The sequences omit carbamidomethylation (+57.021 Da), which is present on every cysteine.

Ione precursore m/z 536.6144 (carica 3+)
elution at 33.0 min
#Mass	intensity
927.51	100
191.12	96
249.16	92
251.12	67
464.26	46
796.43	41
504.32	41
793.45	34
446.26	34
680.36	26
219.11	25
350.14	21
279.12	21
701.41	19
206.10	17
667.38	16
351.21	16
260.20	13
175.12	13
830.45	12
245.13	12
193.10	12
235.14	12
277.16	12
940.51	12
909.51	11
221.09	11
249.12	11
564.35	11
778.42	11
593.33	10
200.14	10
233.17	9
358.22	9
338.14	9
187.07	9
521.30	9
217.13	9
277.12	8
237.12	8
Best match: AFEGYLPEHILYR [confident, 99%]
Mods: none
Monoisotopic mass: 1606.8144 Da
Matched intensity: 39%
Bond coverage: 6 of 12
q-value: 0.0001
Observed mass: 1606.821 Da
Stretches of unproven order: A1-F2, E3-L6, I10-Y12
Explained peaks: y1 175.12, a2 191.12, b2 219.11, internal-EGY 350.14, y5++ 351.21, y7++ 464.26, y4 564.35, y9-H2O++ 593.33, y5 701.41, y6 830.45, y7 927.51
Likely interfering peptide: YIEYPFLK (2+), giving y2 260.20, b2 277.16, y4 504.32, y5 667.38, y6 796.43, y7 909.51

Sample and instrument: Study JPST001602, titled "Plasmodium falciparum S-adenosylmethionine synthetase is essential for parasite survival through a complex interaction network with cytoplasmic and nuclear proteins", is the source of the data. Sample conditions: organism: Plasmodium falciparum; strain: NF54; extract: streptavidin pull-down of biotinylated proteins; method: nanoLC-MS/MS Orbitrap Exploris 480 DDA positive mode. The digest was prepared with trypsin. Fragmentation = HCD.